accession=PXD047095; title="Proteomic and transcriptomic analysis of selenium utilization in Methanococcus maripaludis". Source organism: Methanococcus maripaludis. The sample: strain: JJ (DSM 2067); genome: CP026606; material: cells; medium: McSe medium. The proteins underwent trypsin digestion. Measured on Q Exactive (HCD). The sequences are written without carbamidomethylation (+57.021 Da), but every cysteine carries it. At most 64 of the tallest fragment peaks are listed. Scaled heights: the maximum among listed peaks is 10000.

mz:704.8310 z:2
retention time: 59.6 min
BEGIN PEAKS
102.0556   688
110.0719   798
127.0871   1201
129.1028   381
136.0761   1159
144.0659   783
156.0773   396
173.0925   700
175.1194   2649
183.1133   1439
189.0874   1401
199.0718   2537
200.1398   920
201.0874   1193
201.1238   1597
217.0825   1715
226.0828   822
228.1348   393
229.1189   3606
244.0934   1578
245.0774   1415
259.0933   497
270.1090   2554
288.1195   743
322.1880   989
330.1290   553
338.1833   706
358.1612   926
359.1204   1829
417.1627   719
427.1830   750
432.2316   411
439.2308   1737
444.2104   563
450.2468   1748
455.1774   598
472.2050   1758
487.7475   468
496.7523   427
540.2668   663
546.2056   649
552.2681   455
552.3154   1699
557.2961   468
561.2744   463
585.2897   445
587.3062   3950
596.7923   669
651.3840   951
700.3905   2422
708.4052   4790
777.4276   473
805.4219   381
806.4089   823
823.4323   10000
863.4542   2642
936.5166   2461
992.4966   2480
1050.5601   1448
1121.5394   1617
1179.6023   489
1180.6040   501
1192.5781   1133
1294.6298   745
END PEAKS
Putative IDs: {"DTAEEYLHQFR": "firm"}
Chemical formula: C62H89N17O21; Precursor error: +3.9 ppm; Share of listed intensity explained: 41%; Bonds covered: 9 of 10; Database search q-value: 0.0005; Measured neutral mass: 1407.647 Da
Identified fragments: 175.1194 y1, 322.1880 y2, 450.2468 y3, 587.3062 y4, 700.3905 y5, 863.4542 y6, 432.2316 y6^2, 992.4966 y7, 496.7523 y7^2, 1121.5394 y8, 561.2744 y8^2, 1192.5781 y9, 596.7923 y9^2, 217.0825 b2, 288.1195 b3, 417.1627 b4, 546.2056 b5, 487.7475 y7-H2O^2, 552.2681 y8-H2O^2, 199.0718 b2-H2O, 270.1090 b3-H2O, 189.0874 a2, 330.1290 int(AEE), 102.0556 E immonium, 110.0719 H immonium, 136.0761 Y immonium